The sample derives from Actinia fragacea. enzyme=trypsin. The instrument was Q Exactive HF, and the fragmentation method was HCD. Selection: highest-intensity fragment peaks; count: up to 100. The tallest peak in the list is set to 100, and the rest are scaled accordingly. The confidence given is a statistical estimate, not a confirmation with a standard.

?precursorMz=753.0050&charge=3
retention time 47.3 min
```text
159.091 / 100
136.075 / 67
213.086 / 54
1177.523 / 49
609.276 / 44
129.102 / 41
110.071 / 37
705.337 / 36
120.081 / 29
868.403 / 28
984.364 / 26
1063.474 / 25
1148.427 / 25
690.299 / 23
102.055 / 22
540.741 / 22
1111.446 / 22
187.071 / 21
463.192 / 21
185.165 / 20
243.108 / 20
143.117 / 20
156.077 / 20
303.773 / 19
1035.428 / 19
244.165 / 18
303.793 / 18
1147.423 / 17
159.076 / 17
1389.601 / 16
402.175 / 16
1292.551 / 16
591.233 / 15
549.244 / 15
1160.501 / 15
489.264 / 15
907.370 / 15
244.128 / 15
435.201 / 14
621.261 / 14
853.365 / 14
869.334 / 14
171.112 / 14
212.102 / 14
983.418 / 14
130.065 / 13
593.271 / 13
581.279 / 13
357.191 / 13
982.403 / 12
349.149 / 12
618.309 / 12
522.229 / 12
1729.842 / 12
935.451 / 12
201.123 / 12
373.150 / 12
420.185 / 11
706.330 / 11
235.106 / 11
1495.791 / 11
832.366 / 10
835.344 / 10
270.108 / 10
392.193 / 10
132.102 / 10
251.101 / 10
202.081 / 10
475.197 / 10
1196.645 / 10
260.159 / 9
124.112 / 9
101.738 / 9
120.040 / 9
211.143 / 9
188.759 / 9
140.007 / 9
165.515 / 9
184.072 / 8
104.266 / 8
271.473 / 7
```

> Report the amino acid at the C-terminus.
The residue is leucine or isoleucine (L/I).

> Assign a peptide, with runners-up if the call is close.
GEWVHPEIDNPDYSEDKNL - firm

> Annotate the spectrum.
imm E = 102.055, imm H = 110.071, y1+ = 132.102, imm Y = 136.075, a2+ = 159.076, imm W = 159.091, b2+ = 187.071, b3+ = 373.150, y4+ = 489.264, y9++ = 540.741, a5+ = 581.279, b5+ = 609.276, y5+ = 618.309, y6+ = 705.337, b6+ = 706.330, y7+ = 868.403, y8+ = 983.418, b9+ = 1063.474, b10-NH3+ = 1160.501, b10+ = 1177.523, b12+ = 1389.601